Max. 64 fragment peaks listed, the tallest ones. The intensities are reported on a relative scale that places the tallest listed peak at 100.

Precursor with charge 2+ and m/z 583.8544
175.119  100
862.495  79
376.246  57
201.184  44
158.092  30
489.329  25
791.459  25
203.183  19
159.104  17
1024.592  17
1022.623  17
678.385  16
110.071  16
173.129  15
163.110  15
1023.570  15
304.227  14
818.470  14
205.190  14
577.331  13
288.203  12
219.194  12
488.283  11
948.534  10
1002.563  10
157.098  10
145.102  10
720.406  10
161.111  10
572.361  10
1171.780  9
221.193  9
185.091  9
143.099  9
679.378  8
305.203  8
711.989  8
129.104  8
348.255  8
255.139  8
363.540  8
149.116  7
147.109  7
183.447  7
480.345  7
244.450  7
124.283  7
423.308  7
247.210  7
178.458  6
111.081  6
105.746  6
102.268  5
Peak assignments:
- 175.119: y1
- 288.203: y2
- 577.331: y5
- 678.385: y6
- 791.459: y7
- 376.246: b1
- 489.329: b2
- 158.092: y1-17
- 572.361: b3-18
- 348.255: a1
- 679.378: y6 isotope
Putative peptide: [iTRAQ8plex]-AITTTSLR
Est. probability: 0.99
Alternative assignments: n/a
PTMs: an iTRAQ 8-plex tag on the N-terminus
Elemental formula: C43[13C]7H91N14[15N]O16
Precursor error: -2.6 ppm
Explained intensity: 36%
Bond coverage: 5 of 7
Measured neutral mass: 1165.694 Da

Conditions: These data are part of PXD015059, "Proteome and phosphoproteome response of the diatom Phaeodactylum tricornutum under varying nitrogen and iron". The sample was taken from Phaeodactylum tricornutum. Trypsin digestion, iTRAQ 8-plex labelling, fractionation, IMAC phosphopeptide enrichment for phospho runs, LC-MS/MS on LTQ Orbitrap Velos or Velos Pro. Sample details: material: cells; fraction: fraction 2. Analysis was carried out on LTQ Orbitrap Velos.